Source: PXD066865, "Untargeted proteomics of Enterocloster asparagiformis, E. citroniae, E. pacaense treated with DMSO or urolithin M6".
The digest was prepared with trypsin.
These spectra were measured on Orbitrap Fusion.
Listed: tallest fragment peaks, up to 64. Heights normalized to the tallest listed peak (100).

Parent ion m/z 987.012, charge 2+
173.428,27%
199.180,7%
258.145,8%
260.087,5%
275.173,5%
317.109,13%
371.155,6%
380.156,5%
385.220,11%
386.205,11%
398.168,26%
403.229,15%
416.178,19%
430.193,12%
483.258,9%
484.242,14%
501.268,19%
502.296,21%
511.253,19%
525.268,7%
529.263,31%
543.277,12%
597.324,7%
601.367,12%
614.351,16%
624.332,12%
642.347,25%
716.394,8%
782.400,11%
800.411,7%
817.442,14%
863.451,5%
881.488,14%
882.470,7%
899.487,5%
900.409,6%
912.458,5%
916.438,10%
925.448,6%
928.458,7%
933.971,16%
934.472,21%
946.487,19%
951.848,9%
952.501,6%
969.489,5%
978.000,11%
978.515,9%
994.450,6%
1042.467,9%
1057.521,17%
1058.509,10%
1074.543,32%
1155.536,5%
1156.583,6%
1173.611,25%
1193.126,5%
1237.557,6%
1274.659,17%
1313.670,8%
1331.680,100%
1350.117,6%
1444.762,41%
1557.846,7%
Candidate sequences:
  VGSGDIIGTVQETDVVQQK	99%
Mods: none
Monoisotopic mass: 1972.0113 Da
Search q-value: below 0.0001
Source protein: V-type ATP synthase alpha chain (atpA, A0ABV1D1J5)
Protein's organism: Enterocloster hominis
Observed mass: 1972.009 Da
Order taken from the database: V1-D5, Q18-K19
Ion assignments: 258.145 = y2-NH3 | 260.087 = internal SGD | 275.173 = y2 | 317.109 = internal GSGD | 385.220 = y3-H2O | 386.205 = y3-NH3 | 398.168 = b5-H2O | 403.229 = y3 | 416.178 = b5 | 501.268 = a6 | 502.296 = y4 | 511.253 = b6-H2O | 529.263 = b6 | 601.367 = y5 | 614.351 = a7 | 624.332 = b7-H2O | 642.347 = b7 | 716.394 = y6 | 782.400 = b9-H2O | 800.411 = b9 | 817.442 = y7 | 899.487 = b10 | 946.487 = y8 | 978.000 = precursor-H2O^2 | 1057.521 = y9-NH3 | 1074.543 = y9 | 1156.583 = b12 | 1173.611 = y10 | 1274.659 = y11 | 1313.670 = y12-H2O | 1331.680 = y12 | 1444.762 = y13 | 1557.846 = y14